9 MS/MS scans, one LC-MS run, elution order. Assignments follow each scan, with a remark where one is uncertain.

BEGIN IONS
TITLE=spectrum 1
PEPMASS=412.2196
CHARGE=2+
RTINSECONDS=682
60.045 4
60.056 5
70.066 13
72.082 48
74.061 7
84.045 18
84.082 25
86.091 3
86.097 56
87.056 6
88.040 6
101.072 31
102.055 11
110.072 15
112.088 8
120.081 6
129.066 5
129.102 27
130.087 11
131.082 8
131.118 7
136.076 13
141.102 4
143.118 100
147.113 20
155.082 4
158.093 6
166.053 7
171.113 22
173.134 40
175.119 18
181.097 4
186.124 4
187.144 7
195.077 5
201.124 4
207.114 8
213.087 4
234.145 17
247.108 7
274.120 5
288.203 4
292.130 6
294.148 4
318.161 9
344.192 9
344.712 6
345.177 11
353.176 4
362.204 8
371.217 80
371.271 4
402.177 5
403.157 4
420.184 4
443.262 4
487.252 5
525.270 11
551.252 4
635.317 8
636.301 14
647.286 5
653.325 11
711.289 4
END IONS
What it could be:
* AVQYQSK (confidence 95%)
Protein match: Syntaxin-1A homolog (unc-64, O16000)
Order taken from the database: A1-V2
Explained peaks: 60.05 [imm(S)]; 72.08 [imm(V)]; 84.05 [imm(Q-NH3)]; 84.08 [imm(K-NH3)]; 101.07 [imm(Q)]; 129.10 [y1-H2O]; 130.09 [y1-NH3]; 136.08 [imm(Y)]; 143.12 [a2]; 147.11 [y1]; 171.11 [b2]; 234.15 [y2]; 318.16 [y5-H2O^2]; 344.19 [y3-H2O]; 345.18 [y3-NH3]; 362.20 [y3]; 525.27 [y4]; 635.32 [y5-H2O]; 636.30 [y5-NH3]; 653.33 [y5]

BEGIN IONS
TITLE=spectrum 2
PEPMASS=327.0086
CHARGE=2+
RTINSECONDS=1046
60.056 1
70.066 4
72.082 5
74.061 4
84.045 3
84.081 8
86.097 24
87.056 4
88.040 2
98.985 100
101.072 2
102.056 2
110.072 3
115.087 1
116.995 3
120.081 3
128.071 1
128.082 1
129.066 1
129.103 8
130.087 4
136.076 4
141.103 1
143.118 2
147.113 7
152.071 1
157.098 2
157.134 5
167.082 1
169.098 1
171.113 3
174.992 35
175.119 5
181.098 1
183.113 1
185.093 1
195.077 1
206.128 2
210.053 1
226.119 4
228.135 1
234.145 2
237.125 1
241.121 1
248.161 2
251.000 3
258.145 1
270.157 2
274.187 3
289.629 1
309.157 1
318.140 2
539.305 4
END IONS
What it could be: no confident match

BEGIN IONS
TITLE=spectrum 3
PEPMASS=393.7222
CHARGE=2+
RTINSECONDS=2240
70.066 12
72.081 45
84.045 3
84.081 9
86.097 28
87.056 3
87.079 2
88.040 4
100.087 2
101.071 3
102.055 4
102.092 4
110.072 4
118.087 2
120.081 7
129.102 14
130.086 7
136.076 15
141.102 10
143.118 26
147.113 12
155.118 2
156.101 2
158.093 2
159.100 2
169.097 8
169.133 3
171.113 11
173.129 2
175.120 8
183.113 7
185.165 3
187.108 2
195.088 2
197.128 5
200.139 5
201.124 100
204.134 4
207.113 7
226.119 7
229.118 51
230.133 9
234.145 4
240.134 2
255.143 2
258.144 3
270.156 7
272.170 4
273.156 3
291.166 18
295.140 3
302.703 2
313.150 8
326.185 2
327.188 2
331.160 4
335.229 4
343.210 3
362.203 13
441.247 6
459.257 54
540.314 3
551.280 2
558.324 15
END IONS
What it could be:
* DLVPAGSK (confidence 95%)
Protein match: Calcium-transporting ATPase (mca-2, O76833)
Order taken from the database: D1-L2
Explained peaks: 70.07 [imm(P)]; 72.08 [imm(V)]; 84.08 [imm(K-NH3)]; 86.10 [imm(L/I)]; 88.04 [a1]; 129.10 [y1-H2O]; 130.09 [y1-NH3]; 141.10 [int(PA-CO)]; 147.11 [y1]; 169.10 [int(PA)]; 169.13 [int(VP-CO)]; 197.13 [int(VP)]; 201.12 [a2]; 226.12 [int(PAG)]; 229.12 [b2]; 230.13 [y5^2]; 234.15 [y2]; 273.16 [y3-H2O]; 291.17 [y3]; 313.15 [int(PAGS)]; 362.20 [y4]; 441.25 [y5-H2O]; 459.26 [y5]; 540.31 [y6-H2O]; 558.32 [y6]

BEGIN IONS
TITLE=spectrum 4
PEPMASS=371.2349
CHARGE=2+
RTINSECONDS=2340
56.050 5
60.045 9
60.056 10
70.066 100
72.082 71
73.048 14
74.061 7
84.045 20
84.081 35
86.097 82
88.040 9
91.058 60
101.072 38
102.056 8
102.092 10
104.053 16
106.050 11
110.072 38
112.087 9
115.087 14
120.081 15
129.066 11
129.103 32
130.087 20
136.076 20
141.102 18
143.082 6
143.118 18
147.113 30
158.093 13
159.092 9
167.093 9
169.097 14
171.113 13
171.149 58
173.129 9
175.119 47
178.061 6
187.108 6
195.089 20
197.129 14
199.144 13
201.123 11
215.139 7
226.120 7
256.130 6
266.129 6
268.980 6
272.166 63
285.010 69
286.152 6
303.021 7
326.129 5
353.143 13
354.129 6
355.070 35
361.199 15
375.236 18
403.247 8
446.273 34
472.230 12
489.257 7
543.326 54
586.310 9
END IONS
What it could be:
* VVPASIR (confidence 55%)
* something unlisted (confidence 45%)
Explained peaks: 60.05 [imm(S)]; 70.07 [imm(P)]; 72.08 [imm(V)]; 86.10 [imm(L/I)]; 112.09 [imm(R-NH3)]; 141.10 [int(PA-CO)]; 158.09 [y1-NH3]; 169.10 [int(PA)]; 171.15 [a2]; 173.13 [int(SI-CO)]; 175.12 [y1]; 197.13 [int(VP)]; 199.14 [b2]; 201.12 [int(SI)]; 256.13 [int(PAS)]; 272.17 [y5^2]; 375.24 [y3]; 446.27 [y4]; 543.33 [y5]

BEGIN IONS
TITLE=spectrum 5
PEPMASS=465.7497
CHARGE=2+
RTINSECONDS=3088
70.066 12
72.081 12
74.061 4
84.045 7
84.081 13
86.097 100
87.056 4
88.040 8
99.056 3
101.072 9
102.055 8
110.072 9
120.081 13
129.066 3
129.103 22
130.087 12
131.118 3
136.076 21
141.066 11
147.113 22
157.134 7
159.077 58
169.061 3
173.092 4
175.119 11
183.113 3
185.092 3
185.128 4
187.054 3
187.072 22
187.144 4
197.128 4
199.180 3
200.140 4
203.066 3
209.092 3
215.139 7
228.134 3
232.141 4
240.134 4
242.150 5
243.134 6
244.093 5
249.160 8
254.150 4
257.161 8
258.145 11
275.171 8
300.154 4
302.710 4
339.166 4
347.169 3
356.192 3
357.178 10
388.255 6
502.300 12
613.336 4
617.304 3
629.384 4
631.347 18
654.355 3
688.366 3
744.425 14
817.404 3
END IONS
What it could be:
* DALENLQK (confidence 95%)
Protein match: Myelin regulatory factor homolog 2 (myrf-2, D9PTN5)
Order taken from the database: D1-A2
Explained peaks: 84.05 [imm(E-H2O)]; 84.08 [imm(K-NH3)]; 86.10 [imm(L/I)]; 87.06 [imm(N)]; 88.04 [a1]; 101.07 [imm(Q)]; 102.06 [imm(E)]; 129.10 [y1-H2O]; 130.09 [y1-NH3]; 147.11 [y1]; 157.13 [int(AL-CO)]; 159.08 [a2]; 169.06 [b2-H2O]; 185.13 [int(AL)]; 187.07 [b2]; 200.14 [int(NL-CO)]; 215.14 [int(LE-CO)]; 228.13 [int(NL)]; 242.15 [int(LQ)]; 243.13 [int(LE)]; 244.09 [int(EN)]; 257.16 [y2-H2O]; 258.15 [y2-NH3]; 275.17 [y2]; 300.15 [b3]; 339.17 [int(LEN-H2O)]; 356.19 [int(NLQ)]; 357.18 [int(LEN)]; 388.26 [y3]; 502.30 [y4]; 613.34 [y5-H2O]; 631.35 [y5]; 744.43 [y6]

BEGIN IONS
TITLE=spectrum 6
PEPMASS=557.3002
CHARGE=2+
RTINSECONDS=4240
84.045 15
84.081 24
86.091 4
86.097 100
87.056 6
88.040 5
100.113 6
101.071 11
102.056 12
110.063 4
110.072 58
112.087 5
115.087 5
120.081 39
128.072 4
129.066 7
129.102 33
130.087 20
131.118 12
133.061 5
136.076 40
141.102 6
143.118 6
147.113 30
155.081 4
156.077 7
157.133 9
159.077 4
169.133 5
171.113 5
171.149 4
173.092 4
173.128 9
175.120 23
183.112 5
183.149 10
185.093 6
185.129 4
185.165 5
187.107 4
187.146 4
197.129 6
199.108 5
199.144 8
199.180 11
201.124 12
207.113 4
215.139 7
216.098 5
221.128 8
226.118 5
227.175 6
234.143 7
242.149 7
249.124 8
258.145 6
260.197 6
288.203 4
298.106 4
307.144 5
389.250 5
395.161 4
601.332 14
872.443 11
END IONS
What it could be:
* LQDGVPDTLR (confidence 65%)
* something unlisted (confidence 35%)
Explained peaks: 84.05 [imm(Q-NH3)]; 86.10 [imm(L/I)]; 88.04 [imm(D)]; 101.07 [imm(Q)]; 112.09 [imm(R-NH3)]; 175.12 [y1]; 242.15 [b2]; 288.20 [y2]; 389.25 [y3]; 601.33 [y5]; 872.44 [y8]

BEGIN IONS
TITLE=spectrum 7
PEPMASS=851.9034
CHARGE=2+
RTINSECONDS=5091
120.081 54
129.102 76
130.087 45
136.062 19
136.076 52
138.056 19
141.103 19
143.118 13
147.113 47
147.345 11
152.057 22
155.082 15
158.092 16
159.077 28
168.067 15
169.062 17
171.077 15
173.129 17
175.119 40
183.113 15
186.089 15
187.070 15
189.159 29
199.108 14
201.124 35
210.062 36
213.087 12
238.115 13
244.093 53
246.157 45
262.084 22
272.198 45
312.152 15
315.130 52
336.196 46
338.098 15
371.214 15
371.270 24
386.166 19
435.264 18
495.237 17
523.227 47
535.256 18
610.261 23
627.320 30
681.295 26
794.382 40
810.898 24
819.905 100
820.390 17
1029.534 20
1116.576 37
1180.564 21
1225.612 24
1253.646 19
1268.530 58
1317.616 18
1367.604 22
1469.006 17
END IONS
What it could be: no peptide assigned

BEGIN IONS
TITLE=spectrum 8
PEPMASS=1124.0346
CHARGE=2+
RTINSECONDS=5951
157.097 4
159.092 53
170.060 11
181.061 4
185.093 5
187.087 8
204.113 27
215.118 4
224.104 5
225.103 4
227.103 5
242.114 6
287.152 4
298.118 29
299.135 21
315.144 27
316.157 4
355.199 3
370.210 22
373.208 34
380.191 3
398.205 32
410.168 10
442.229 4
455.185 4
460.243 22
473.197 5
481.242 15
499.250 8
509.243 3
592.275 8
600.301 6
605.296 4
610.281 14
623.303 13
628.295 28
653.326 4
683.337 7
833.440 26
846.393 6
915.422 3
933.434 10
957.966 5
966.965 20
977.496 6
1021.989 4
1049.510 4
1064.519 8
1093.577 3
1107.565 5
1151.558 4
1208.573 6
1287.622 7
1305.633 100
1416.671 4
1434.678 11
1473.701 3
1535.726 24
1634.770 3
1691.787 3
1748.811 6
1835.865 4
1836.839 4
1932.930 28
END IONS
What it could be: no reliable match

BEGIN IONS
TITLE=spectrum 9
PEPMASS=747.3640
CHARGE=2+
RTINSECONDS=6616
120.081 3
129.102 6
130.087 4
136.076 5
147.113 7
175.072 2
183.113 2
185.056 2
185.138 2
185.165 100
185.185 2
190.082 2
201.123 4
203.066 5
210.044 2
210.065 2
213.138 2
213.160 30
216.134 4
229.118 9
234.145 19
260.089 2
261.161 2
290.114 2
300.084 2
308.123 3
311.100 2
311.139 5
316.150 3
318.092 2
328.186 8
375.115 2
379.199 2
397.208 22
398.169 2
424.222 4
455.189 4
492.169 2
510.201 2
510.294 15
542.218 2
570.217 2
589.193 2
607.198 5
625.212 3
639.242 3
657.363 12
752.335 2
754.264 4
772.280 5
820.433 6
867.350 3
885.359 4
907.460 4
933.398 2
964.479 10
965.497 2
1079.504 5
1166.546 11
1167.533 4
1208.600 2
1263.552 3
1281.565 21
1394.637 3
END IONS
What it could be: unassigned

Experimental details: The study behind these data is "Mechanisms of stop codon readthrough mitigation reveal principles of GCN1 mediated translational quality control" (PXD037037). Species listed for the study: Caenorhabditis elegans and Homo sapiens. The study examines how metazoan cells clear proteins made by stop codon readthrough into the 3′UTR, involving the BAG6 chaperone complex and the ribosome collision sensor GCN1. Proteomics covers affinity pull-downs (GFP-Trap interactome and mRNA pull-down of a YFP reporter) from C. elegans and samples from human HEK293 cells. Digest: trypsin. Recorded with HCD fragmentation (instrument: Q Exactive HF).